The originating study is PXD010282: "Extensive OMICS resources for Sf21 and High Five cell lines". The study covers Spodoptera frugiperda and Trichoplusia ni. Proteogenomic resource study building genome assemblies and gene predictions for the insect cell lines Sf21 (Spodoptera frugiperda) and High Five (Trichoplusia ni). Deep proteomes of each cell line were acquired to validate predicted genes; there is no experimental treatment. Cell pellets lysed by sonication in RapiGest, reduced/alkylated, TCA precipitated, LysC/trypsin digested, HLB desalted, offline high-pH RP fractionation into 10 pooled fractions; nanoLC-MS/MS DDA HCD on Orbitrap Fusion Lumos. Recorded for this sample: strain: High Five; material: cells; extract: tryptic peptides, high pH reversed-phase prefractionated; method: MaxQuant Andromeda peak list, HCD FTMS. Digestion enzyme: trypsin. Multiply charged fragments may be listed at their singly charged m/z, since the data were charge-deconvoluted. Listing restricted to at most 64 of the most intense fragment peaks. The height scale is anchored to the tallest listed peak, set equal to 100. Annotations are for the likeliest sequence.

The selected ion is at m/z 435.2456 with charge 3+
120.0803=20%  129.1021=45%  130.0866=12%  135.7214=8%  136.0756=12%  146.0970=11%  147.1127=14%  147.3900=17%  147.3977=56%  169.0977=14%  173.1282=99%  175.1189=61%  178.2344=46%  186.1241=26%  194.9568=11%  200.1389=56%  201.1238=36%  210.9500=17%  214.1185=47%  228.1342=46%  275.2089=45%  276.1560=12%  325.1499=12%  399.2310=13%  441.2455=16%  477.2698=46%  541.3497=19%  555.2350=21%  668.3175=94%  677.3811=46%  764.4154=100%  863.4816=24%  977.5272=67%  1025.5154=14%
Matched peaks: 147.1127 is y1 +K | 275.2089 is y2 +K | 477.2698 is y4 +SD | 677.3811 is y6 +SL | 764.4154 is y7 +S | 863.4816 is y8 +V | 977.5272 is y9 +N | 214.1185 is b2 +VN | 441.2455 is b4 +IN | 129.1021 is y1-H2O | 130.0866 is y1-NH3 | 186.1241 is a2
Possible sequences:
  VNINVSSLSDKK (99%)
Modifications: none | Molecular formula: C55H98N16O20 | Calculated mass: 1302.7143 Da | Error: +0.5 ppm | Explained intensity: 41% | Bond coverage: 8 of 11 | From protein: Protein split ends isoform X1 (LOC113492996, A0A7E5VE49) | Protein positions: 1098-1109